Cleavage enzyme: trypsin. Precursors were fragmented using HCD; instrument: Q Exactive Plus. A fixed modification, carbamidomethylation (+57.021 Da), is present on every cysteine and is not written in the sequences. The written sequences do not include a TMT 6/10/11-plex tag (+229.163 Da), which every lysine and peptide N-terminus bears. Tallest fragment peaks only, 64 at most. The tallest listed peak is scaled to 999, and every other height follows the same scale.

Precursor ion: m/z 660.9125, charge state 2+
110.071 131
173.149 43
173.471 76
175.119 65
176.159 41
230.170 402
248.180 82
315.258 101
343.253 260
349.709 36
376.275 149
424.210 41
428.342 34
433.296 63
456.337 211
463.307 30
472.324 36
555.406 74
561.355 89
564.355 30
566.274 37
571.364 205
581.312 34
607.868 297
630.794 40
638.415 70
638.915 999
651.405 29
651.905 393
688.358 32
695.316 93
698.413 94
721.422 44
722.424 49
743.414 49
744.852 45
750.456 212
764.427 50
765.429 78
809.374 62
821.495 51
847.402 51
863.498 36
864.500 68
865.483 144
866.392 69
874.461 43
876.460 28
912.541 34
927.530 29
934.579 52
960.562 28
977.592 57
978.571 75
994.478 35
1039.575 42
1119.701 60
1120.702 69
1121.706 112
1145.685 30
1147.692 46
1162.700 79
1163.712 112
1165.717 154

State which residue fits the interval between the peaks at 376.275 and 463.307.
Gap 87.032: serine (S), residue mass 87.032.

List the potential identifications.
LIN(deam)SVTSK (confidence 0.99)

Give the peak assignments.
- tag ion, 230.170
- a1, 315.258
- b1, 343.253
- y1, 376.275
- a2, 428.342
- b2, 456.337
- y2, 463.307
- y3, 564.355
- b3, 571.364
- prec-H2O++, 651.905
- y5, 750.456
- y6, 865.483
- b7-H2O, 927.530
- y7-H2O, 960.562
- y7, 978.571

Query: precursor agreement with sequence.
The calculated m/z comes out at 660.9106, for an error of +2.9 ppm.

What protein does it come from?
Protein transport protein SEC31 (CTHT_0002660, G0RZE3, Chaetomium thermophilum), residues 608 to 615.

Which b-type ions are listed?
b1, b2 and b3.